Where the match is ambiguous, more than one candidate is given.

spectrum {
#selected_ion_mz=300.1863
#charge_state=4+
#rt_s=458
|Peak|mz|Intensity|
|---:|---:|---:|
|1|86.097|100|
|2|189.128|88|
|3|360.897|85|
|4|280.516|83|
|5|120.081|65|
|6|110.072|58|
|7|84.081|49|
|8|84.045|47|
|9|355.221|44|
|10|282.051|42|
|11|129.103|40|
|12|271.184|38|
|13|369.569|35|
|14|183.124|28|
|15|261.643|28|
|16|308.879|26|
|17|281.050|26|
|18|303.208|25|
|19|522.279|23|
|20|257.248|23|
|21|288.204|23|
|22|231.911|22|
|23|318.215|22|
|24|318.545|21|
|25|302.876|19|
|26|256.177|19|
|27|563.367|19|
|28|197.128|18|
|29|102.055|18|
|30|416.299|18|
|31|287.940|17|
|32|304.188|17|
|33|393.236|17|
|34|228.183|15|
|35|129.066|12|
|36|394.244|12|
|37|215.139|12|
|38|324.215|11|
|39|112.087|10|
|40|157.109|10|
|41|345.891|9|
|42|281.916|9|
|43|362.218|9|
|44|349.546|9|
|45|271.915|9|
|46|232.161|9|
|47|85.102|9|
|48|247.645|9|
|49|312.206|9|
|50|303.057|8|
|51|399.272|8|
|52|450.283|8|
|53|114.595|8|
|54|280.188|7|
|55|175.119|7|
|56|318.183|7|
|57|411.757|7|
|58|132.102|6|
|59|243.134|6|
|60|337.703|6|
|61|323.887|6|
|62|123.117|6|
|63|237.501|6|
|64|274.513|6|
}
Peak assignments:
- 86.097: imm L/I
- 120.081: imm F
- 110.072: imm H
- 84.081: imm K-17
- 84.045: imm E-18
- 261.643: b4^2+
- 522.279: b4
- 288.204: y2
- 256.177: b2
- 563.367: y4
- 102.055: imm E
- 416.299: y3
- 393.236: b3
- 228.183: a2
- 394.244: y6-18^2+
- 112.087: imm R-17
- 399.272: y3-17
- 318.183: b5^2+
- 132.102: y1
Assignment: RVHEIFKRI
Confidence: 0.99
Close rivals: n/a
Molecular formula: C55H92N18O12
Calculated mass: 1196.7142 Da
Precursor error: +1.6 ppm
Share of listed intensity explained: 37%
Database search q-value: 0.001
Taxon: Homo sapiens
Observed mass: 1196.716 Da

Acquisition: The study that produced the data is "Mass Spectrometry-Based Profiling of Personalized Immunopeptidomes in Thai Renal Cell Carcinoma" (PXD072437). The material is from Homo sapiens. Immunopeptidomes of renal cell carcinoma tumours from 13 patients were profiled to find tumour-specific HLA class I ligands and neoantigens. Patient exome sequencing gave personalised protein databases. Peptides were identified by database search and de novo sequencing, and each tumour's peptides were fractionated and run as a fraction series. Sample conditions: material: kidney tumour tissue; clinical group: renal cell carcinoma; extract: HLA class I immunopeptides (W6/32 immunoprecipitation); fraction: 2. The samples were not digested with a protease. Which instrument? Q Exactive HF.